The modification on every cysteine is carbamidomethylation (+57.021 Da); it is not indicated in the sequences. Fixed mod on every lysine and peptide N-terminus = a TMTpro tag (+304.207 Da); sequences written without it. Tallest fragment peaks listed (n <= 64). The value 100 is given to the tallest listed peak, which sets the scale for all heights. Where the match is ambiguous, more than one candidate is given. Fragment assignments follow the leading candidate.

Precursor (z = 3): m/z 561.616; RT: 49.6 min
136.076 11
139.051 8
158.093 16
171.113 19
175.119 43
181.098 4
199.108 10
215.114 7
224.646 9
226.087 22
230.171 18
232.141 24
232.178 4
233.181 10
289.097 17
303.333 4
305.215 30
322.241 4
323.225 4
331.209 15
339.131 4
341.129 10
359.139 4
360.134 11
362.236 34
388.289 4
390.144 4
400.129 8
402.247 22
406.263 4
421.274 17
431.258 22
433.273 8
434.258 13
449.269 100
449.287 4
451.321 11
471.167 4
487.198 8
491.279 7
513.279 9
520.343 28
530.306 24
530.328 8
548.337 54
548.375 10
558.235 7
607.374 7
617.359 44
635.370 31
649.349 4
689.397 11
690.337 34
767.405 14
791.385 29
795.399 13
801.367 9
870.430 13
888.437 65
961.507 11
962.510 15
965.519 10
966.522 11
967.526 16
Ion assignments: {"158.093": "y1-NH3", "171.113": "int(AV)", "175.119": "y1", "181.098": "int(PT-H2O)", "199.108": "int(PT)", "215.114": "y2-NH3", "232.141": "y2", "289.097": "int(CQ)", "305.215": "tag ion", "331.209": "y3", "341.129": "int(CPT-H2O)", "359.139": "int(CPT)", "360.134": "int(CQA)", "362.236": "b1", "390.144": "int(TCQ)", "402.247": "y4", "421.274": "a2", "431.258": "b2-H2O", "449.269": "b2", "487.198": "int(PTCQ)", "513.279": "y5-NH3", "520.343": "a3", "530.306": "y5", "530.328": "b3-H2O", "548.337": "b3", "558.235": "int(PTCQA)", "607.374": "a4", "617.359": "b4-H2O", "635.370": "b4", "690.337": "y6", "767.405": "a5", "791.385": "y7", "795.399": "b5", "870.430": "y8-H2O", "888.437": "y8"}
Likeliest peptide: GSVSCPTCQAVGR
Probability: 99%
PTMs: only the fixed ones; Formula: C61[13C]7H116N20[15N]2O23S2; Calculated monoisotopic mass: 1681.8201 Da; Matched intensity: 76%; Cleavages seen: 12 of 12; Protein's organism: Rattus norvegicus; Observed mass: 1681.826 Da; Order not fixed by the main ion series: none

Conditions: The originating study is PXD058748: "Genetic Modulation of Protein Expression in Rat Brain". Sample from Rattus norvegicus. Sample conditions: material: whole brain. Digestion enzyme: trypsin. The mass spectrometer used was Orbitrap Fusion, with HCD as the fragmentation method.